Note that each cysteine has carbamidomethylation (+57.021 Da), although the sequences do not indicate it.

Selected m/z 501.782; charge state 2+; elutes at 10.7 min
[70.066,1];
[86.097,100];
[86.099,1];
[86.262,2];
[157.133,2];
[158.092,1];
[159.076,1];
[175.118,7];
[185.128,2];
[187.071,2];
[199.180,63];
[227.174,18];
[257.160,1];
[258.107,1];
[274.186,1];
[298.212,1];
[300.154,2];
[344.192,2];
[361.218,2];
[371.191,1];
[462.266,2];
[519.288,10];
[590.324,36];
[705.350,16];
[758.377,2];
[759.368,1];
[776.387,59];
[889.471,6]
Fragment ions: immonium L/I 86.097 | a_2 199.180 | y_8 776.387 | y_6 590.324 | b_2 227.174 | y_7 705.350 | y_5 519.288 | y_1 175.118 | y_9 889.471 | y_8-18 758.377 | int IA-28 157.133 | int IAD 300.154 | int IA 185.128 | y_3-17 344.192 | y_4 462.266 | int AD 187.071 | y_3 361.218 | y_8-17 759.368 | int GT 159.076 | b_3 298.212 | y_2-17 257.160 | int IADA 371.191 | y_2 274.186 | int ADA 258.107 | y_1-17 158.092
Candidate: IIADAGTSVR
Confidence in the match: near certain
Calculated monoisotopic mass: 1001.5506 Da
Matched intensity: 99%
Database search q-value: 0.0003
Organism: Mus musculus
Neutral mass: 1001.549 Da
Residues whose order the peaks leave open: none

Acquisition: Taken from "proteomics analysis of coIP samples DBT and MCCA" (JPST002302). The material is from Mus musculus. Experimental condition: treatment: anti-MCCA antibody pull-down. The peptides come from proteins digested with trypsin. Instrument: Q Exactive, HCD.